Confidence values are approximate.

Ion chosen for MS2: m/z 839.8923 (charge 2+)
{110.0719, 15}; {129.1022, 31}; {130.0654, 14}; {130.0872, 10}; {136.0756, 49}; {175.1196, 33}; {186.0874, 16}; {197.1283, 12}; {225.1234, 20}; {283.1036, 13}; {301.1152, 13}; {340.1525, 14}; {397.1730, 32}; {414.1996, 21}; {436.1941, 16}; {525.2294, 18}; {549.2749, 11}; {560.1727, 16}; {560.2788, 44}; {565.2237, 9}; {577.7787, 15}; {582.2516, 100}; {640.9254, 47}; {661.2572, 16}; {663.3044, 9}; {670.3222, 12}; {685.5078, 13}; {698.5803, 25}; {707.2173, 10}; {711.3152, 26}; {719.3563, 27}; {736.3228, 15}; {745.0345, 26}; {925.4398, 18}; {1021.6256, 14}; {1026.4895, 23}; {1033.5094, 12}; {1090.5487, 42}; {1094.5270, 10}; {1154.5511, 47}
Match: (pyro)-QLDGQGATTLC(cam)EM(ox)KK (99%)
Modified residues: cyclisation to pyroglutamate on the N-terminus, carbamidomethylation on C11 and oxidation on M13; Formula: C68H115N19O26S2; Mass error: -0.1 ppm; Share of listed intensity explained: 55%; Cleavages seen: 8 of 14; Protein match: 75 kDa invariant surface glycoprotein (Tb05.29K2.250, Q57VX7); Position in protein: 45-59; Protein's organism: Trypanosoma brucei; Neutral mass: 1677.770 Da
Identified fragments:
711.3152 → y_5
925.4398 → y_7
1026.4895 → y_8
549.2749 → y_9++
1154.5511 → y_10
577.7787 → y_10++
670.3222 → y_12++
225.1234 → b_2
340.1525 → b_3
397.1730 → b_4
525.2294 → b_5
582.2516 → b_6
129.1022 → y_1-H2O
130.0872 → y_1-NH3
1090.5487 → y_10-CH4SO
565.2237 → b_6-NH3
736.3228 → b_8-H2O
197.1283 → a_2
186.0874 → internal GQ
301.1152 → internal DGQ
414.1996 → internal LDGQ

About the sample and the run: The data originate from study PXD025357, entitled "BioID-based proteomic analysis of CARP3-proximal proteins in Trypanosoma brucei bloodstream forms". Sample source (organism): Trypanosoma brucei. Enzyme: trypsin. Spectrometer: Q Exactive. Peaks come from MaxQuant's processed lists, in which most multiply charged fragments are given as 1+.